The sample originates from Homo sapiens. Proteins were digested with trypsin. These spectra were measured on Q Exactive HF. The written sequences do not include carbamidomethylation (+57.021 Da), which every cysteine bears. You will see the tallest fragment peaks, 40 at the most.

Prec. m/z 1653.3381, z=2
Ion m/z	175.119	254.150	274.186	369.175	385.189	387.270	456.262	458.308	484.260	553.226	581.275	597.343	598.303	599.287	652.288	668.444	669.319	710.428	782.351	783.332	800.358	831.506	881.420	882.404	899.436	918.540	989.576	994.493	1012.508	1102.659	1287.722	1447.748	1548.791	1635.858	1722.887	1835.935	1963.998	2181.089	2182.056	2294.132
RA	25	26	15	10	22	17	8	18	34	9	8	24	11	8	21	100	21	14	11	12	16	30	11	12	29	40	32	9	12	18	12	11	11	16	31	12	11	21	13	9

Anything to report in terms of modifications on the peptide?
No, there is none to report.

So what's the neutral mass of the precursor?
3304.662 Da. Working: subtract the proton mass 1.00728 from the m/z, then multiply by 2.

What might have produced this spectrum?
DSVNPGVMVLLGCGALSSTCGQLASYPLALVR - confident

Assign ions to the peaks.
y1 175.119
y2 274.186
y3 387.270
y4 458.308
y6 668.444
y7 831.506
y8 918.540
y9 989.576
y10 1102.659
y12 1287.722
y13 1447.748
y15 1635.858
y16 1722.887
y19 1963.998
y21 2181.089
y22 2294.132
b7 669.319
b8 800.358
b9 899.436
b10 1012.508
b6-NH3 553.226
b7-NH3 652.288
b8-H2O 782.351
b8-NH3 783.332
b9-H2O 881.420
b9-NH3 882.404
b10-H2O 994.493
PGV internal 254.150
PGVM internal 385.189
PGVMV internal 484.260
PGVMVL internal 597.343